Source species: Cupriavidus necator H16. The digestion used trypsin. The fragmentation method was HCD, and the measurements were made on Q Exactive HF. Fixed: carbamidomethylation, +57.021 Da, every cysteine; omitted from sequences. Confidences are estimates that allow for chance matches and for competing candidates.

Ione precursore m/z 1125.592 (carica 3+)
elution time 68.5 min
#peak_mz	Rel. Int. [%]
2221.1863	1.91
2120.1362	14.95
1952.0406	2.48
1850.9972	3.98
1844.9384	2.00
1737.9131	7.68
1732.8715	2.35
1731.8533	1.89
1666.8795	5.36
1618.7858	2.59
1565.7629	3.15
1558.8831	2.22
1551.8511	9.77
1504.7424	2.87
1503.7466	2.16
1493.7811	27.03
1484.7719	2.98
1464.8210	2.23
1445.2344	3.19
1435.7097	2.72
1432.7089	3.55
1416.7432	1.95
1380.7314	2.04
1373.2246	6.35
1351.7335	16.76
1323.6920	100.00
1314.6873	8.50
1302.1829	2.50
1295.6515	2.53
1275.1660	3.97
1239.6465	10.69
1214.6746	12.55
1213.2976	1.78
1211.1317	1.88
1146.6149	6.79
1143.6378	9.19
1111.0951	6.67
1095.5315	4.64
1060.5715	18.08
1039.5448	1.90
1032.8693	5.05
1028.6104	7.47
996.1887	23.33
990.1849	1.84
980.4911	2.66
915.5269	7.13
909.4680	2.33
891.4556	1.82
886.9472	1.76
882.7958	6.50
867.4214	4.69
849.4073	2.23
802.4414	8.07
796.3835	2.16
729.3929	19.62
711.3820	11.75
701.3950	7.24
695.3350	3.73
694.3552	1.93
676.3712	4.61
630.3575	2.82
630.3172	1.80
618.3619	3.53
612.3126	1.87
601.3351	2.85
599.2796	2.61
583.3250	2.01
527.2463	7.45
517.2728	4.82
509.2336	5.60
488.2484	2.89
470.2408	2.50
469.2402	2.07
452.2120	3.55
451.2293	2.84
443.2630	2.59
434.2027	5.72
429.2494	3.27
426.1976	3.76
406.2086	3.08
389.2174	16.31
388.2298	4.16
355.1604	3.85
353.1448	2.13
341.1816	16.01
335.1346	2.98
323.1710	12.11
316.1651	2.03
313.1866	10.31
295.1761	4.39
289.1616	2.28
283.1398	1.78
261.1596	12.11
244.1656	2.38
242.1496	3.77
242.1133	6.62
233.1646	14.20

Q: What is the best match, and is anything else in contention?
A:
- FLQPGSVPAGEATPATLADSIHADILTALEVNR, 0.99

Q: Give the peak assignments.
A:
233.1646  a2
242.1133  PGS internal
242.1496  LQ internal
261.1596  b2
283.1398  QPG internal
289.1616  y2
341.1816  PGSV internal
355.1604  PAGE internal
388.2298  y3
389.2174  b3
426.1976  PAGEA internal
469.2402  b4-NH3
517.2728  y4
527.2463  PAGEAT internal
612.3126  b6-H2O
630.3575  y5
676.3712  y12^2+
701.3950  y6
711.3820  b7-H2O
729.3929  b7
802.4414  y7
915.5269  y8
996.1887  y30^3+
1028.6104  y9
1060.5715  y20^2+
1111.0951  y21^2+
1143.6378  y10
1146.6149  y22^2+
1211.1317  y23^2+
1214.6746  y11
1239.6465  y24^2+
1275.1660  y25^2+
1314.6873  y26-H2O^2+
1323.6920  y26^2+
1351.7335  y12
1416.7432  y28^2+
1464.8210  y13
1484.7719  y30-H2O^2+
1493.7811  y30^2+
1551.8511  y14
1666.8795  y15
1737.9131  y16
1850.9972  y17
1952.0406  y18
2120.1362  y20
2221.1863  y21